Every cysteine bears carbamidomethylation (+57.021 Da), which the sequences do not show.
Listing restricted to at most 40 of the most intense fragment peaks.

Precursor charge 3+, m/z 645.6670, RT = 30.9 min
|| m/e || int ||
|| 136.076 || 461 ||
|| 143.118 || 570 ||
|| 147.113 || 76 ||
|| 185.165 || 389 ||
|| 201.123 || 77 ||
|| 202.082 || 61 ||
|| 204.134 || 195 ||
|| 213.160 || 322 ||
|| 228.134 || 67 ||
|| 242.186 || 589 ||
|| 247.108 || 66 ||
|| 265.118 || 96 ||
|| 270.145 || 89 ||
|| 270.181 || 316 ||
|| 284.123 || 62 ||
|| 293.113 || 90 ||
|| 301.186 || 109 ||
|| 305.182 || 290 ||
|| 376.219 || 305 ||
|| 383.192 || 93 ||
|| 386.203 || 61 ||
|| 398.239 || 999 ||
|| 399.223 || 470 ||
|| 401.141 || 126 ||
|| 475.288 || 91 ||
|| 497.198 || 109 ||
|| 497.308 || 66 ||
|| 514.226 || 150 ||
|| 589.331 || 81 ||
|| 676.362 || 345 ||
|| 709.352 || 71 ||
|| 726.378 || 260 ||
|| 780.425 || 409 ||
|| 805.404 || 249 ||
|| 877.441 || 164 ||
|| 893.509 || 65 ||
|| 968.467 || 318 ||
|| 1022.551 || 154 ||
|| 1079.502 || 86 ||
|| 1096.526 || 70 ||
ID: IVLNGNDLQYESNVATGK
ID confidence: very strong
Runners-up: none
Modifications: none
Elemental formula: C83H135N23O30
Calculated monoisotopic mass: 1933.9745 Da
Error: +2.4 ppm
Explained intensity: 48%
Cleavages seen: 13 of 17
Protein match: Fibronectin type III domain protein (RIL182_00201, C7GCR3)
Taxon: Roseburia intestinalis
Observed mass: 1933.979 Da
Explained peaks: 136.076 (imm. Y), 185.165 (a2), 676.362 (y7), 213.160 (b2), 968.467 (y9), 376.219 (y4), 305.182 (y3), 726.378 (b7), 805.404 (y8), 204.134 (y2), 401.141 (internal NGND), 265.118 (internal YE-CO), 475.288 (y5), 293.113 (internal YE), 1079.502 (y10-NH3), 589.331 (y6), 147.113 (y1), 709.352 (b7-NH3), 1096.526 (y10), 228.134 (internal LN), 497.308 (b5), 202.082 (internal SN), 386.203 (internal NVAT)

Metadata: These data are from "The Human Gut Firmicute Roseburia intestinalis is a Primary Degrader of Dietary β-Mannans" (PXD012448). The sample is from Roseburia intestinalis L1-82. Experimental condition: strain: L1-82; genome: PRJNA30005; medium: YCFA with 0.5% acetylated galactoglucomannan; time: mid-exponential phase. The proteins had been digested by trypsin. MS instrument: Q Exactive | fragmentation: HCD.